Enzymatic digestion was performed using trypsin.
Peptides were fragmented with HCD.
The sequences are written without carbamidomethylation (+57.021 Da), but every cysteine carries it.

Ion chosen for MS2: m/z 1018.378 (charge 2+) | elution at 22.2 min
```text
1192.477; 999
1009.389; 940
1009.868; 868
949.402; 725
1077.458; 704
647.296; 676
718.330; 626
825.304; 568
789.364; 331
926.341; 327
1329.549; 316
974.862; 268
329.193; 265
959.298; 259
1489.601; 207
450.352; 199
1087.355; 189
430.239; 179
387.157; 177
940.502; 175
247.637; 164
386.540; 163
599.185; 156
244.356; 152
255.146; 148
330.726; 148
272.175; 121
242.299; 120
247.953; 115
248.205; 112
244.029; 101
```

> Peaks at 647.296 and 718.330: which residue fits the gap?
The two peaks differ by 71.034; this matches alanine (A), residue mass 71.037.

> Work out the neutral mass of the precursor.
From (m/z − 1.00728) × 2 we get 2034.741 Da.

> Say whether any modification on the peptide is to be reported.
Yes, it is modified: deamidation on N8.

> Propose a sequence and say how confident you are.
SPSDCCHN(deam)QCAAGCTGPR, probability 99%

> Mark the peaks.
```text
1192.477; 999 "y11"
1009.389; 940 "parent-18^2"
1009.868; 868 "parent-17^2"
949.402; 725 "y9"
1077.458; 704 "y10"
647.296; 676 "y6"
718.330; 626 "y7"
825.304; 568 "y14^2"
789.364; 331 "y8"
926.341; 327 "y16^2"
1329.549; 316 "y12"
974.862; 268 "y17^2"
329.193; 265 "y3"
959.298; 259 "b8"
1489.601; 207 "y13"
450.352; 199 "unassigned"
1087.355; 189 "b9"
430.239; 179 "y4"
387.157; 177 "b4"
940.502; 175 "unassigned"
247.637; 164 "unassigned"
386.540; 163 "unassigned"
599.185; 156 "unassigned"
244.356; 152 "unassigned"
255.146; 148 "y2-17"
330.726; 148 "unassigned"
272.175; 121 "y2"
242.299; 120 "unassigned"
247.953; 115 "unassigned"
248.205; 112 "unassigned"
244.029; 101 "unassigned"
```

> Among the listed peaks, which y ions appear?
y2, y3, y4, y6, y7, y8, y9, y10, y11, y12, y13, y14, y16 and y17.

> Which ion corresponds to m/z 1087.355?
The m/z 1087.355 peak is b9, meaning the first 9 residues (SPSDCCHNQ), charge 1+.